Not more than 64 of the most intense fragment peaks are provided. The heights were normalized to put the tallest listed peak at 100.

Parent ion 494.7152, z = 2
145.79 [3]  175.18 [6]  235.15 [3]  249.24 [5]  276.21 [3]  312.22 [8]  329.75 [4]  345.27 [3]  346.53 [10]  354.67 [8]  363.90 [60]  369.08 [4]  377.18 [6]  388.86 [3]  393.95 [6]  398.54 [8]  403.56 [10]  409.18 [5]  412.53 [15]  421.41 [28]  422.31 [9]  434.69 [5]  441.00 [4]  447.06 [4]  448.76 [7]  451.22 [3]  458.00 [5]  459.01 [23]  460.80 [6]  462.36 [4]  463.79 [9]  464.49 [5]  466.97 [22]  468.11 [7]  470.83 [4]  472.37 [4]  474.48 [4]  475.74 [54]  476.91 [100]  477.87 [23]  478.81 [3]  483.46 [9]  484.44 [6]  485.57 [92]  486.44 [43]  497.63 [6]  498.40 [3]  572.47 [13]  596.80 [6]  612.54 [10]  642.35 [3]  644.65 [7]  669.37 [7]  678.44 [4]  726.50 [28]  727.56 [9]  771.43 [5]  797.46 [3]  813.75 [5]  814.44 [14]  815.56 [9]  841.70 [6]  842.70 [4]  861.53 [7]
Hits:
- FDGGDGQHR, probability 99%
Mods: none
Chemical formula: C40H57N15O15
Theoretical neutral mass: 987.4159 Da
Mass error: -0.0 ppm
Share of listed intensity explained: 37%
Backbone bonds with an ion: 6 of 8
Stretches of unproven order: D5-Q7
Annotated peaks: 175.18 y1 | 235.15 a2 | 312.22 y2 | 363.90 y7^2+ | 377.18 b4 | 412.53 y8-H2O^2+ | 421.41 y8^2+ | 485.57 precursor-H2O^2+ | 612.54 y5 | 669.37 y6 | 726.50 y7 | 727.56 y7 iso1 | 797.46 b8-NH3 | 814.44 b8 | 815.56 b8 iso1

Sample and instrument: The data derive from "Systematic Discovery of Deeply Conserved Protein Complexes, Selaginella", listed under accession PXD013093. Derived from Selaginella moellendorffii. Conditions of this sample: run type: fraction series; material: green tissue; extract: native protein extract, size exclusion chromatography; fraction: SEC fraction 30. Digested with trypsin. Acquisition instrument: Orbitrap Fusion Lumos. The fragment scans are low resolution (about ±0.5 m/z).